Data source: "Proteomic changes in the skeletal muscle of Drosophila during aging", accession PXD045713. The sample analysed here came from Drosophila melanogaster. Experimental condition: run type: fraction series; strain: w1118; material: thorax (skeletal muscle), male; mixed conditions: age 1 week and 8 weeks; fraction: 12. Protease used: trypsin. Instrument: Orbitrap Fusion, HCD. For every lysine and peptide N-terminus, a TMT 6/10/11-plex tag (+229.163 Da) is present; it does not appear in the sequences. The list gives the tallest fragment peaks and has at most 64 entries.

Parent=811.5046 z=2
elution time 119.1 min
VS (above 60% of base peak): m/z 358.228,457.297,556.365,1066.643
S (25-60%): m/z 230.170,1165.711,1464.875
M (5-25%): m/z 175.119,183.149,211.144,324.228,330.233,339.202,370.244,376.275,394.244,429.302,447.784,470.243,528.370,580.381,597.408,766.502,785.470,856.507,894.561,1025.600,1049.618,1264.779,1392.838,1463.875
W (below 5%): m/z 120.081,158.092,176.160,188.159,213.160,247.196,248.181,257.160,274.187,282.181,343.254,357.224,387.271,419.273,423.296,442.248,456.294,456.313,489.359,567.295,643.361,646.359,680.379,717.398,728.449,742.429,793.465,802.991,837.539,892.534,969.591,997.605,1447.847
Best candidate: QVVPLAGMPILVR (prob. 0.99)
PTMs: only the fixed ones | Calculated mass: 1620.9952 Da | Explained intensity: 82% | Bond coverage: 11 of 12 | From protein: EG:152A3.5 protein (Fbgn0003116;pn protein) (pn, O18399) | Taxon: Drosophila melanogaster | Neutral mass: 1620.995 Da
Fragment matches: y1-NH3 = 158.092; y1 = 175.119; PL-CO internal = 183.149; PL internal = 211.144; LV internal = 213.160; intact tag = 230.170; y2-NH3 = 257.160; y2 = 274.187; PLA internal = 282.181; PIL internal = 324.228; a1 = 330.233; PLAG internal = 339.202; b1 = 358.228; y3-NH3 = 370.244; y3 = 387.271; PILV internal = 423.296; a2 = 429.302; b2 = 457.297; PLAGM internal = 470.243; a3 = 528.370; b3 = 556.365; PLAGMP internal = 567.295; y5-NH3 = 580.381; y5 = 597.408; y6 = 728.449; b5 = 766.502; y7 = 785.470; precursor-NH3²⁺ = 802.991; b6 = 837.539; y8 = 856.507; b7 = 894.561; y9 = 969.591; a8 = 997.605; b8 = 1025.600; y10-NH3 = 1049.618; y10 = 1066.643; y11 = 1165.711; y12 = 1264.779